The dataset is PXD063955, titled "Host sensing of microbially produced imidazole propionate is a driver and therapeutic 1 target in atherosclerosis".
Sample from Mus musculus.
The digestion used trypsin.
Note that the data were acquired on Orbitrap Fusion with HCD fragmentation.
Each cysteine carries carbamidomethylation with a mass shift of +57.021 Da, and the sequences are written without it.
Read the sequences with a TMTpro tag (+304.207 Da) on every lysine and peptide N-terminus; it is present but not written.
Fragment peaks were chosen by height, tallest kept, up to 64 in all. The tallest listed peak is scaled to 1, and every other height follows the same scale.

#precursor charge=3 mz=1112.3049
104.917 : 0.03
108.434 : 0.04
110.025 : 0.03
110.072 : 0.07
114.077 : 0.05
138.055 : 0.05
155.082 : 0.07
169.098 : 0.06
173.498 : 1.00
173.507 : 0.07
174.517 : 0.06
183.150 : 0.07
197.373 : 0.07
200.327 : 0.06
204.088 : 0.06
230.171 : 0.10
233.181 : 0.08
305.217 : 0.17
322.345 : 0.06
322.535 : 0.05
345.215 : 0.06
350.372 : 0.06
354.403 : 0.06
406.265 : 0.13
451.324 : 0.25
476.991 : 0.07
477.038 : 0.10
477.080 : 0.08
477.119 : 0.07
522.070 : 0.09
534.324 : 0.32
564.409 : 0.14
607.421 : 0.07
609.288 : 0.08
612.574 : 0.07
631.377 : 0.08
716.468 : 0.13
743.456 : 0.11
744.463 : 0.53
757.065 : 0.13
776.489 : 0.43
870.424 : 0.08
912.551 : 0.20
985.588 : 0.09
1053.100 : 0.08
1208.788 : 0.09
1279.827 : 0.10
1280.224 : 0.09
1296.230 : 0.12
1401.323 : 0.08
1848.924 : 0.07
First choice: TQPIPAPVEDSVSSTIEAKPDLK - probable, 90%
Modified residues: only the fixed ones
Formula: C130[13C]21H251N29[15N]6O47
Monoisotopic mass: 3333.8853 Da
Intensity explained: 45%
Backbone bonds with an ion: 10 of 22
From protein: Cytoskeleton-associated protein 5 (Ckap5, A2AGT5)
Order taken from the database: P5-A6, P7-E17, P20-D21
Assignments:
451.324,y1
564.409,y2
776.489,y4
1208.788,y5
1279.827,y6
1296.230,y19²⁺
406.265,b1
534.324,b2
631.377,b3
744.463,b4
912.551,b6
1280.224,b19²⁺
716.468,a4
609.288,int. PAPVED
305.217,intact tag